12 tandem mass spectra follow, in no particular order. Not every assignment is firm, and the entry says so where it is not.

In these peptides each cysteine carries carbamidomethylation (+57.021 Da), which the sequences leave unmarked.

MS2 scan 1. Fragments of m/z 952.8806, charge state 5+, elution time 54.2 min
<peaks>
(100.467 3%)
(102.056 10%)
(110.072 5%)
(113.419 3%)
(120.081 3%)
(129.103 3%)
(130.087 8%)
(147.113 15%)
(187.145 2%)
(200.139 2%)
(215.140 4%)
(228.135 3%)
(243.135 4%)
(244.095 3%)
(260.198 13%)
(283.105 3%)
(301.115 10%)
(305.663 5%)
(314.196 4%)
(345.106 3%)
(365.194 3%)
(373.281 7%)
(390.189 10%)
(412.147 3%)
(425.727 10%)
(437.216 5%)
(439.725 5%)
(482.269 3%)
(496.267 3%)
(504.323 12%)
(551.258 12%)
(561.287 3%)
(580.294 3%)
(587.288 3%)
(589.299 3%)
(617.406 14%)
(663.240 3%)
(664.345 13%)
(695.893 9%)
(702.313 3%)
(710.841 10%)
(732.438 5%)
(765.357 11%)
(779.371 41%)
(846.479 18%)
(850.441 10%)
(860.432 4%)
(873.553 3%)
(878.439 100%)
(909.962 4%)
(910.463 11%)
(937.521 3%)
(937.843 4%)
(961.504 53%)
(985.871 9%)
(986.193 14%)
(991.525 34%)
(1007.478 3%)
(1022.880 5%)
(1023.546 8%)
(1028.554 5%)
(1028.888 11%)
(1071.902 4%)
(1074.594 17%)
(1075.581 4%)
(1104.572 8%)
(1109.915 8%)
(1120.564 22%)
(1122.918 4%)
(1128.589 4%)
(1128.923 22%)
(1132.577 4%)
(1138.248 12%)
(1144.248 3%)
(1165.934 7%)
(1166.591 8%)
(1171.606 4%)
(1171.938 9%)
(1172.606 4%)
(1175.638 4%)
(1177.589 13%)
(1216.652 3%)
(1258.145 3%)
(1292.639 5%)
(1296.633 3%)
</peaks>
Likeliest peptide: none found
Neutral mass: 4759.367 Da

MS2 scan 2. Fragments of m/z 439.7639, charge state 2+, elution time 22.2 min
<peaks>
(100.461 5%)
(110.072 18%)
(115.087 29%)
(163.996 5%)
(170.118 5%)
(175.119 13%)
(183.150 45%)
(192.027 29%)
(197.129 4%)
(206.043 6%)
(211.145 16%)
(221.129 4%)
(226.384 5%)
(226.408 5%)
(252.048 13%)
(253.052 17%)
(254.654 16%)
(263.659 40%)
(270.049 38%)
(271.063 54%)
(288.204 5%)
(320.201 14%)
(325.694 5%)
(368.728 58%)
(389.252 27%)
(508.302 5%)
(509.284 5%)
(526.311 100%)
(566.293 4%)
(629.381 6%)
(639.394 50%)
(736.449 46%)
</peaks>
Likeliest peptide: AAPLLHTR, 55%; else AAPLHLTR, 10%
Neutral mass: 877.513 Da
Marked peaks (top candidate):
ion	m/z
imm. H	110.072
a2	115.087
y1	175.119
internal PL-CO	183.150
internal PL	211.145
y4-H2O²⁺	254.654
y4²⁺	263.659
y5²⁺	320.201
y6²⁺	368.728
y4-H2O	508.302
y4-NH3	509.284
y4	526.311
y5	639.394
y6	736.449

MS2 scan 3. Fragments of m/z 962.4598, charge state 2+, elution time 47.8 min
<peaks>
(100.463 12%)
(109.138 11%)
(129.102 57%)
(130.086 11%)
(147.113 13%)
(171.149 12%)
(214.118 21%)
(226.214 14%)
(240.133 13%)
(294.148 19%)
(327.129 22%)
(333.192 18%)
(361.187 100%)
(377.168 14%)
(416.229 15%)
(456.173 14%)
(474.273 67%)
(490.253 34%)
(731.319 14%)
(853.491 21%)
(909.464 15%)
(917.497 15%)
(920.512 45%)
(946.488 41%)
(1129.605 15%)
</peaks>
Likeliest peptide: unassigned
Neutral mass: 1922.905 Da

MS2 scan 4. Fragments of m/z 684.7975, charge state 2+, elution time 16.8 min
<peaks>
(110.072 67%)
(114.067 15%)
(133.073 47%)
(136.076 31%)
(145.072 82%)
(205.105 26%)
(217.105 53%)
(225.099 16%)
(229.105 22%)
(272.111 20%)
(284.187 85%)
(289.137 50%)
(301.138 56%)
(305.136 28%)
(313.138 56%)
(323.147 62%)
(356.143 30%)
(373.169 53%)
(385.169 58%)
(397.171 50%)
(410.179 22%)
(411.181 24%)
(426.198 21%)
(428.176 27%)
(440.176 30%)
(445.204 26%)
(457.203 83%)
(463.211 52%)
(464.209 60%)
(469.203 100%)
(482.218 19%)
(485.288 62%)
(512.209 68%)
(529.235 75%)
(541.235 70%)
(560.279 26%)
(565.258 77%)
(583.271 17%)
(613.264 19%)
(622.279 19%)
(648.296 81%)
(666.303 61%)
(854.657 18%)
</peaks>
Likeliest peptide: no reliable match
Neutral mass: 1367.580 Da

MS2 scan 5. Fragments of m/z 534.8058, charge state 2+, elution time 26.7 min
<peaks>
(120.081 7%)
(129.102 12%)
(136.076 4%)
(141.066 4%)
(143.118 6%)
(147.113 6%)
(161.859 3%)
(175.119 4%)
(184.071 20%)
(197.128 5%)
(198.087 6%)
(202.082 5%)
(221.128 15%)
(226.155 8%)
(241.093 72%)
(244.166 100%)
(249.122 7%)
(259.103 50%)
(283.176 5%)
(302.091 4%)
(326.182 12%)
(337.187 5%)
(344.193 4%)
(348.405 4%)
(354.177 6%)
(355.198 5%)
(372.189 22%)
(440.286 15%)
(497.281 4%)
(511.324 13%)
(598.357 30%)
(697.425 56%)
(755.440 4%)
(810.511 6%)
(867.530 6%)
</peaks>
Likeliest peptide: not identified
Neutral mass: 1067.597 Da

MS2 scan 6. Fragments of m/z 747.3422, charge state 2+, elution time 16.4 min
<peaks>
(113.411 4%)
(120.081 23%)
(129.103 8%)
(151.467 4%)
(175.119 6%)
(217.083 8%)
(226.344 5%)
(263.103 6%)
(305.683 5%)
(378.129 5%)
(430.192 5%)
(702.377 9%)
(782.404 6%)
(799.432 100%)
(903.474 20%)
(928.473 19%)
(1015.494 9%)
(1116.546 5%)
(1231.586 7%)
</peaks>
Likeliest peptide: not identified
Neutral mass: 1492.670 Da

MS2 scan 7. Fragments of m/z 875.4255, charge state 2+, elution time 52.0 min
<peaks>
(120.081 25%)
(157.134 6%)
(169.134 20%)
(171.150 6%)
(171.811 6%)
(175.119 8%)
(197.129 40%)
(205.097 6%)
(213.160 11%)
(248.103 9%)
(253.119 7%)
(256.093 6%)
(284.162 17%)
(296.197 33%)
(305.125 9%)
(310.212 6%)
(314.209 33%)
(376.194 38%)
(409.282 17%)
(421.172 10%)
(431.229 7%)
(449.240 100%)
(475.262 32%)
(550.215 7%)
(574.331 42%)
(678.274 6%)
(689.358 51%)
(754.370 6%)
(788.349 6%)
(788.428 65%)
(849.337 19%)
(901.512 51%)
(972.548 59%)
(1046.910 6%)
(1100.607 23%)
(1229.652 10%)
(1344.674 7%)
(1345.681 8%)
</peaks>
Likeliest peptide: no confident match
Neutral mass: 1748.836 Da

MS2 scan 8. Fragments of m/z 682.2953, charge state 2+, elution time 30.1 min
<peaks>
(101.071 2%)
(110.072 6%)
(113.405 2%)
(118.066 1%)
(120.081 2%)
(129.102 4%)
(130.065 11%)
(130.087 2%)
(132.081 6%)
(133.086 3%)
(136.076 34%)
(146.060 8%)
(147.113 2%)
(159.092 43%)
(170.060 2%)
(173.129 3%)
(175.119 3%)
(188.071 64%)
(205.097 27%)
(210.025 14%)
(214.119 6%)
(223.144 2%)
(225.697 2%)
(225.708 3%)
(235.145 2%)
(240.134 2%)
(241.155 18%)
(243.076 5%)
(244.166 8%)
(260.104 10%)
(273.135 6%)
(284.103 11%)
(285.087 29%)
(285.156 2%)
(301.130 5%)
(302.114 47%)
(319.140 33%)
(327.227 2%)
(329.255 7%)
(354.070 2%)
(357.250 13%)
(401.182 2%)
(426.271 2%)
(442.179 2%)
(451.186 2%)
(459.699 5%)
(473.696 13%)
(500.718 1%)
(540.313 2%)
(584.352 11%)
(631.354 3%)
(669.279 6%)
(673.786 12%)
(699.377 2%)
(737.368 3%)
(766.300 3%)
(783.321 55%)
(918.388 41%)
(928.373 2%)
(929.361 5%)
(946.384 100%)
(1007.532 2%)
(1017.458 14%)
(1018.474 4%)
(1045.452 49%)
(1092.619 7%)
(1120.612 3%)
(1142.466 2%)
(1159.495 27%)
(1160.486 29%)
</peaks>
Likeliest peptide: not identified
Neutral mass: 1362.576 Da

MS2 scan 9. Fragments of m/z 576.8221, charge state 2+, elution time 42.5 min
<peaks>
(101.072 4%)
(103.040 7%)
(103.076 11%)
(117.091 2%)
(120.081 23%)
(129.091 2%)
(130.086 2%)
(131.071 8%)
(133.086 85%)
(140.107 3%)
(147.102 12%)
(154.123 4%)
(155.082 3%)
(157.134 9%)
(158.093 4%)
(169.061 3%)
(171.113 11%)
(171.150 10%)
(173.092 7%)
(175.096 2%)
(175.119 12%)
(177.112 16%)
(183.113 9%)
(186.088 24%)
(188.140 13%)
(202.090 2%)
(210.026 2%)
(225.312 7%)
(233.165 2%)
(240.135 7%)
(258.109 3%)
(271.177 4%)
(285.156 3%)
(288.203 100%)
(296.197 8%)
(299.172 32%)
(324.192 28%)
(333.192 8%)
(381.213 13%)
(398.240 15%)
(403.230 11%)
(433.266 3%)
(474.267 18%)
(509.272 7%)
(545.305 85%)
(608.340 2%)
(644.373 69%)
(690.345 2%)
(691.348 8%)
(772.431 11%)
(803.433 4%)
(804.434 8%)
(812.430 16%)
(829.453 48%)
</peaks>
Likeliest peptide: no peptide assigned
Neutral mass: 1151.630 Da

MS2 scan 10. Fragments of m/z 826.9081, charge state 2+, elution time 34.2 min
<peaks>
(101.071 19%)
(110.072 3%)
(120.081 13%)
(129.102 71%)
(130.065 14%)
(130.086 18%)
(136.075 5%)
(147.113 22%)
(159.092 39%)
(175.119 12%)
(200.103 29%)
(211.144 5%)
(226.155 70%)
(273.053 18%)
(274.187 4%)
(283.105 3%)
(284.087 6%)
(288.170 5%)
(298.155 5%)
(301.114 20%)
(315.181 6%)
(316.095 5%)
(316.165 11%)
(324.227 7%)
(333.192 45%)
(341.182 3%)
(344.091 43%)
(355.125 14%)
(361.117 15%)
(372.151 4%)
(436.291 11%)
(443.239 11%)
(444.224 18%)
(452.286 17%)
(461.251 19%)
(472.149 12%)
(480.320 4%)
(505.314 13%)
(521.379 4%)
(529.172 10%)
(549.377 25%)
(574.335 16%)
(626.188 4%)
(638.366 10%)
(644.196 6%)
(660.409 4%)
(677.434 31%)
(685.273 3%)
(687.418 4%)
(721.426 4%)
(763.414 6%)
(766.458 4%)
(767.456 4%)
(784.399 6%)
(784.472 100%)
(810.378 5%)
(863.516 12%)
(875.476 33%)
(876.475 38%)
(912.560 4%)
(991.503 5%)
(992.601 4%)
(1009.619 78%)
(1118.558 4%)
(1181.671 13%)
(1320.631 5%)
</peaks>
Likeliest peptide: no confident match
Neutral mass: 1651.802 Da

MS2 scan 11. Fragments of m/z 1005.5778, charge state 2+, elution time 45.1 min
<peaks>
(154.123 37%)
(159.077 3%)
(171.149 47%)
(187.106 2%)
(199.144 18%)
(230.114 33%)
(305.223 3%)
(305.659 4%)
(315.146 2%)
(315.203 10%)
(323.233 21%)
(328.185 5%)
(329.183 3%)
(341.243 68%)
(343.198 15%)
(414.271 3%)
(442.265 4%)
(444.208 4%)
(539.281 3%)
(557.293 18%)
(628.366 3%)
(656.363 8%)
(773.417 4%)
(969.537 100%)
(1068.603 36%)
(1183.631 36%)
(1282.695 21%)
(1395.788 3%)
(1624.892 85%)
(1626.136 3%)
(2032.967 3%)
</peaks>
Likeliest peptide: no confident match
Neutral mass: 2009.141 Da

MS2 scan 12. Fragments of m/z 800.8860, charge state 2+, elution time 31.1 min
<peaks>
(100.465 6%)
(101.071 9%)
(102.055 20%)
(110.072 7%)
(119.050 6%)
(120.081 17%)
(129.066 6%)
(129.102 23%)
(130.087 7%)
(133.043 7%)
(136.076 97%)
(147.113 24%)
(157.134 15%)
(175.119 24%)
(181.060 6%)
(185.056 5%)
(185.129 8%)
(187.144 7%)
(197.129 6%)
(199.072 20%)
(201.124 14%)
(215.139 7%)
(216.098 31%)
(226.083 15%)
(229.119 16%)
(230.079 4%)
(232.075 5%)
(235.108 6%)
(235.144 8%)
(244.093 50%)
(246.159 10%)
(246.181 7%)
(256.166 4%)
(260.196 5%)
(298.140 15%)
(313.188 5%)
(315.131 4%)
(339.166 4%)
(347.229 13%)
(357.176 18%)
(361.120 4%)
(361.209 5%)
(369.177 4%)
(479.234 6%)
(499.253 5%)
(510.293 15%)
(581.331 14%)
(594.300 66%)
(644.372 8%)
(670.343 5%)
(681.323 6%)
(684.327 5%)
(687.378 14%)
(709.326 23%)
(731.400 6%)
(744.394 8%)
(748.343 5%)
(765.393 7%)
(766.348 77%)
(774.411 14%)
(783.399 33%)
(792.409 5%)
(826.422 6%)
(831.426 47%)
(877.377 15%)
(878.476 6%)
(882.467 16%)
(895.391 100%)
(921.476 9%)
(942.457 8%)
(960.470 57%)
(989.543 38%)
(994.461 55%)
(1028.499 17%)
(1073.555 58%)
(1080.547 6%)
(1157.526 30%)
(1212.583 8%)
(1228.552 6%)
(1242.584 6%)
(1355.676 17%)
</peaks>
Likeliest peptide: unknown
Neutral mass: 1599.757 Da

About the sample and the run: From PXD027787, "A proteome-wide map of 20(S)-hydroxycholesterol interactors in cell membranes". The sample was obtained from Mus musculus. Sample details: strain: NIH3T3; material: cell lysate; extract: biotinylated 20(S)-hydroxycholesterol probe pulldown. Cleaved with trypsin. Note that fragmentation was by HCD.